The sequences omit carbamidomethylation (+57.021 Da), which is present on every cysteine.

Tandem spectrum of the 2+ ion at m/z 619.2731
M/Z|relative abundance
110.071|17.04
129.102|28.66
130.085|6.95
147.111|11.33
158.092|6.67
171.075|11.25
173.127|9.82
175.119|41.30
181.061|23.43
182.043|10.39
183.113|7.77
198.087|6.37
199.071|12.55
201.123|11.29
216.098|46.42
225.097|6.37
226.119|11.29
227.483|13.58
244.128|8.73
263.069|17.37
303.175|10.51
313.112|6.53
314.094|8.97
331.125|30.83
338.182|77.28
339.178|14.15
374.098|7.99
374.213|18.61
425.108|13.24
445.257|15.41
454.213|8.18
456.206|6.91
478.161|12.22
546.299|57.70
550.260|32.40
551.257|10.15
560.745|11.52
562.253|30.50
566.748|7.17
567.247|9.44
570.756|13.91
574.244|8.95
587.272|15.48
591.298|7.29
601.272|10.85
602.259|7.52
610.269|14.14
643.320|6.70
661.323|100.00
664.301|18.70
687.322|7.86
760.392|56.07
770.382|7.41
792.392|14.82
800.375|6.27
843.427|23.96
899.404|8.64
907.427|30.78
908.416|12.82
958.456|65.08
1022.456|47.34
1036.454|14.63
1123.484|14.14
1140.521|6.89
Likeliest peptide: SQDM(ox)VDTAAQR (99%)
Elemental formula: C47H80N16O21S | Intensity explained: 56% | Bond coverage: 9 of 10 | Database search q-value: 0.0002 | Protein's organism: Bos taurus
Fragment matches:
175.119: y1
303.175: y2
374.213: y3
445.257: y4
546.299: y5
661.323: y6
760.392: y7
907.427: y8
454.213: y8^2
1022.456: y9
216.098: b2
331.125: b3
478.161: b4
158.092: y1-NH3
643.320: y6-H2O
843.427: y8-CH4SO
958.456: y9-CH4SO
566.748: y10-H2O^2
567.247: y10-NH3^2
198.087: b2-H2O
199.071: b2-NH3
313.112: b3-H2O
314.094: b3-NH3
610.269: precursor-H2O^2
226.119: int TAA-H2O
244.128: int TAA
263.069: int DM(ox)

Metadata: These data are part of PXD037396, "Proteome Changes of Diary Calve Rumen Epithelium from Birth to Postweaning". The sample comes from Bos taurus. Sample details: strain: Holstein; material: rumen epithelium. Proteins were digested with trypsin. Spectra from Q Exactive HF, fragmentation method HCD.